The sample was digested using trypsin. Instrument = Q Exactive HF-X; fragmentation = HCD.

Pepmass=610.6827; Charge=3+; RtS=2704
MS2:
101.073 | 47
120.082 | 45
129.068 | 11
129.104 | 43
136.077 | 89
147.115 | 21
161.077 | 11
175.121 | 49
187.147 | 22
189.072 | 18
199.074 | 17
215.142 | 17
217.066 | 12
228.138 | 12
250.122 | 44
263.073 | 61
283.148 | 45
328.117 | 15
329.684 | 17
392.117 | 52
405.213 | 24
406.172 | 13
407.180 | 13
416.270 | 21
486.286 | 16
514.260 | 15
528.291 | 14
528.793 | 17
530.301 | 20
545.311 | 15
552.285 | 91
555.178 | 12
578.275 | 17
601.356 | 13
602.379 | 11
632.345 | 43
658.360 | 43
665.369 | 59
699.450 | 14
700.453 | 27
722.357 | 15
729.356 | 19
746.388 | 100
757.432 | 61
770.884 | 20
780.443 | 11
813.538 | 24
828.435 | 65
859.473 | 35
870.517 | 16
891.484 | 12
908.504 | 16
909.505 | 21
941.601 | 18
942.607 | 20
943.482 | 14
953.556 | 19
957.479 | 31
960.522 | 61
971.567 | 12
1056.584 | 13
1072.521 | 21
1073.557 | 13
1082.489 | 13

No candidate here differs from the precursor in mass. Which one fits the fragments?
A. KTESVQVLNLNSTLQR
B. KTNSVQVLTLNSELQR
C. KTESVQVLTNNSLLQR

Candidate B. Matched b and y ions per candidate: 1 for A, 13 for B and 1 for C.

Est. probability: 99%
Peak labels:
Imm-Q	101.073
y1+	175.121
b6++	329.684
y3+	416.270
b9++	486.286
y9-NH3++	528.793
b5+	530.301
y4+	545.311
y5+	632.345
b6+	658.360
y6-NH3+	729.356
y6+	746.388
b7+	757.432
y7+	859.473
b8+	870.517
b9-H2O+	953.556
y8+	960.522
b9+	971.567
y9-NH3+	1056.584
Probably co-isolated: M(+15.99)DEYIFTER, 2+, precursor 610.28. Ions: b2+ 263.073, b3+ 392.117, y3+ 405.213, y4+ 552.285, b4+ 555.178, y5+ 665.369, y6+ 828.435, y7+ 957.479